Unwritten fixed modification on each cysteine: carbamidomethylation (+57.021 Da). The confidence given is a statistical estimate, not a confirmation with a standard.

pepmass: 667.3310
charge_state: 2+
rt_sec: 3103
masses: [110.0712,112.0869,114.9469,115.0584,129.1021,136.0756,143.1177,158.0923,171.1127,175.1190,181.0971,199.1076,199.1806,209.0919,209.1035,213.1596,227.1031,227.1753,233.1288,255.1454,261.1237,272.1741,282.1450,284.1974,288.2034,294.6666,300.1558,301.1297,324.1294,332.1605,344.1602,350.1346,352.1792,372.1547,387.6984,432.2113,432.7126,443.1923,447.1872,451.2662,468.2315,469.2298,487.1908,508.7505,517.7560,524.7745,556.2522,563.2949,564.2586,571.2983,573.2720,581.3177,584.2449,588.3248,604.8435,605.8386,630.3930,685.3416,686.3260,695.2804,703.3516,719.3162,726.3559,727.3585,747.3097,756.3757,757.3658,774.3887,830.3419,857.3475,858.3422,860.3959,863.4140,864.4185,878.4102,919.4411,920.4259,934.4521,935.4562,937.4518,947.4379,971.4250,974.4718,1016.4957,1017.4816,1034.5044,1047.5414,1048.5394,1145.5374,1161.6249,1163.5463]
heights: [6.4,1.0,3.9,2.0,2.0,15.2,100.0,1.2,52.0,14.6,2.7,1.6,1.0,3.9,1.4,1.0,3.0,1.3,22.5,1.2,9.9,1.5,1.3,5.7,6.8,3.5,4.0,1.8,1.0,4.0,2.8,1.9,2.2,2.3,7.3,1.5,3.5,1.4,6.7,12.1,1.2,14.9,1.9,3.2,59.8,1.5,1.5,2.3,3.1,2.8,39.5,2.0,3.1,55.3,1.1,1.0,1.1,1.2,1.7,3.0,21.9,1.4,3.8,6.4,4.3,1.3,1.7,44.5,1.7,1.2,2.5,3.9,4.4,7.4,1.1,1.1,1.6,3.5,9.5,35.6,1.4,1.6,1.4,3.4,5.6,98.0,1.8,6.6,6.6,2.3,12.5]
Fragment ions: y1 +R (175.1190) | y2 +L (288.2034) | y3 +Y (451.2662) | y4 +H (588.3248) | y5 +D (703.3516) | y5(2+) (352.1792) | y6 +A (774.3887) | y6(2+) (387.6984) | y7 +Y (937.4518) | y7(2+) (469.2298) | y8 +P (1034.5044) | y8(2+) (517.7560) | y9 +E (1163.5463) | b2 +GI (171.1127) | b3 +E (300.1558) | y1-17 (158.0923) | y4-17 (571.2983) | y5-18 (685.3416) | y5-17 (686.3260) | y6-18 (756.3757) | y6-17 (757.3658) | y7-18 (919.4411) | y7-17 (920.4259) | y8-18 (1016.4957) | y8-17 (1017.4816) | y8-18(2+) (508.7505) | y9-18 (1145.5374) | y9-18(2+) (573.2720) | b3-18 (282.1450) | a2 (143.1177) | internal-EP-28 (199.1076) | internal-EP-18 (209.0919) | internal-EP (227.1031) | internal-PY-28 (233.1288) | internal-PY (261.1237) | internal-HY (301.1297) | internal-ADH (324.1294) | internal-PYA (332.1605) | internal-YAD (350.1346) | internal-PYAD (447.1872) | internal-YADH (487.1908) | internal-PYADH (584.2449) | internal-PYADHY (747.3097) | imm H (110.0712) | imm R-17 (112.0869) | imm Y (136.0756)
Call: GIEPYADHYLR (99%)
Modifications: none; Backbone bonds with an ion: 9 of 10; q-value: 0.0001; Source protein: Lysine--tRNA ligase (lysS, A0A857DGK2); Protein's organism: Dehalobacter restrictus; Order not fixed by the main ion series: G1-I2
Likely co-fragmented peptide: AVILAHYYQPR, 2+, precursor 665.87. Ions: y2 (272.1741) | b3 (284.1974) | y4 (563.2949) | y5 (726.3559) | y6 (863.4140) | y7 (934.4521) | y8 (1047.5414)

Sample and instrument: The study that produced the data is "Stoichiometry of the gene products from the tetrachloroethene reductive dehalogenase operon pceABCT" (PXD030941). Species: Dehalobacter restrictus. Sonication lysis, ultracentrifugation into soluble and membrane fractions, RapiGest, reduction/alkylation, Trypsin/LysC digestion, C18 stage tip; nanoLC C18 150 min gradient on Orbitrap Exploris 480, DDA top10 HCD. The enzyme used for digestion was trypsin. Fragmentation by HCD; spectra measured on Orbitrap Exploris 480.